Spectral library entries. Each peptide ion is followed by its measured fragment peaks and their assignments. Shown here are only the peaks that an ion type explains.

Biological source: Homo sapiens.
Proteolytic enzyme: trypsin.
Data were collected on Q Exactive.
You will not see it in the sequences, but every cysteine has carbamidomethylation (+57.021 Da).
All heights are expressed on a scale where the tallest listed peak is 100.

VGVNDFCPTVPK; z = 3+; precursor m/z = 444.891
pico 101.108 intens. 1.5 Imm-K, pico 120.081 intens. 92.2 Imm-F, pico 129.102 intens. 20.4 a2, pico 130.086 intens. 3.6 y1-NH3, pico 133.043 intens. 77.0 Imm-C(cam),
pico 147.113 intens. 11.6 y1, pico 157.097 intens. 10.7 b2, pico 171.113 intens. 4.3 internal-PT-CO, pico 181.097 intens. 21.4 internal-PT-H2O, pico 199.107 intens. 8.6 internal-PT,
pico 214.119 intens. 2.9 internal-VN, pico 226.155 intens. 15.1 y2-H2O, pico 230.077 intens. 8.3 internal-ND, pico 235.108 intens. 2.7 internal-DF-CO, pico 244.165 intens. 100.0 y2,
pico 256.164 intens. 6.3 b3, pico 263.103 intens. 1.6 internal-DF, pico 271.139 intens. 5.2 internal-GVN, pico 271.171 intens. 12.9 y5²⁺, pico 280.165 intens. 17.1 internal-PTV-H2O,
pico 298.177 intens. 5.9 internal-PTV, pico 329.145 intens. 7.9 internal-VND, pico 341.127 intens. 5.1 internal-CPT-H2O, pico 343.234 intens. 10.6 y3, pico 359.136 intens. 4.4 internal-CPT,
pico 370.208 intens. 8.3 b4, pico 377.145 intens. 8.6 internal-NDF, pico 386.167 intens. 12.5 internal-GVND, pico 426.271 intens. 3.1 y4-H2O, pico 458.209 intens. 3.4 internal-CPTV,
pico 467.226 intens. 4.4 b5-H2O, pico 468.213 intens. 4.5 b5-NH3, pico 485.235 intens. 39.7 b5, pico 523.323 intens. 7.8 y5-H2O, pico 541.334 intens. 55.6 y5,
pico 604.309 intens. 3.4 a6, pico 614.291 intens. 2.7 b6-H2O, pico 615.280 intens. 1.5 b6-NH3, pico 632.305 intens. 6.5 b6, pico 683.349 intens. 1.6 y6-H2O,
pico 701.366 intens. 7.6 y6
How sure: 0.99

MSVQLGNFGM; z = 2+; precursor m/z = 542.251
pico 84.045 intens. 3.3 Imm-Q-NH3, pico 86.097 intens. 19.1 Imm-L/I, pico 87.056 intens. 3.1 Imm-N, pico 101.071 intens. 8.6 Imm-Q, pico 104.053 intens. 57.1 Imm-M,
pico 120.081 intens. 100.0 Imm-F, pico 143.118 intens. 3.6 internal-LG-CO, pico 150.058 intens. 88.4 y1, pico 159.113 intens. 3.1 internal-SV-CO, pico 171.112 intens. 2.4 internal-LG,
pico 172.072 intens. 17.6 internal-GN, pico 187.108 intens. 4.1 internal-SV, pico 189.069 intens. 3.7 y2-H2O, pico 191.085 intens. 8.0 a2, pico 201.070 intens. 11.2 b2-H2O,
pico 205.098 intens. 12.3 internal-FG, pico 207.080 intens. 46.2 y2, pico 214.155 intens. 2.6 internal-QL-CO, pico 219.080 intens. 13.0 b2, pico 228.134 intens. 14.1 internal-VQ,
pico 234.123 intens. 7.6 internal-NF-CO, pico 242.150 intens. 7.5 internal-QL, pico 262.118 intens. 7.0 internal-NF, pico 285.156 intens. 9.2 internal-LGN, pico 297.156 intens. 3.4 internal-SVQ-H2O,
pico 299.172 intens. 2.7 internal-QLG, pico 300.136 intens. 20.9 b3-H2O, pico 315.166 intens. 13.5 internal-SVQ, pico 318.148 intens. 8.9 b3, pico 319.140 intens. 9.9 internal-GNF,
pico 354.146 intens. 14.2 y3, pico 376.163 intens. 2.3 internal-GNFG, pico 413.216 intens. 2.8 internal-QLGN, pico 446.208 intens. 13.6 b4, pico 559.295 intens. 7.1 b5,
pico 616.314 intens. 2.4 b6, pico 712.337 intens. 2.6 b7-H2O, pico 730.353 intens. 7.4 b7
How sure: 0.99

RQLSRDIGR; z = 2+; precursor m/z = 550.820
pico 84.045 intens. 5.6 Imm-Q-NH3, pico 86.097 intens. 32.2 Imm-L/I, pico 101.071 intens. 6.3 Imm-Q, pico 112.087 intens. 10.9 Imm-R-NH3, pico 143.118 intens. 14.1 internal-IG-CO,
pico 157.109 intens. 10.3 y1-H2O, pico 158.092 intens. 7.7 y1-NH3, pico 171.113 intens. 2.7 internal-IG, pico 175.119 intens. 32.2 y1, pico 215.114 intens. 6.5 y2-NH3,
pico 232.140 intens. 2.0 y2, pico 398.249 intens. 2.0 b3, pico 541.805 intens. 5.5 precursor-H2O²⁺, pico 542.307 intens. 100.0 precursor-NH3²⁺, pico 816.465 intens. 2.0 y7,
pico 841.501 intens. 7.2 a7, pico 869.495 intens. 7.6 b7, pico 898.522 intens. 2.4 a8, pico 926.511 intens. 6.8 b8, pico 944.530 intens. 18.0 y8
How sure: 0.95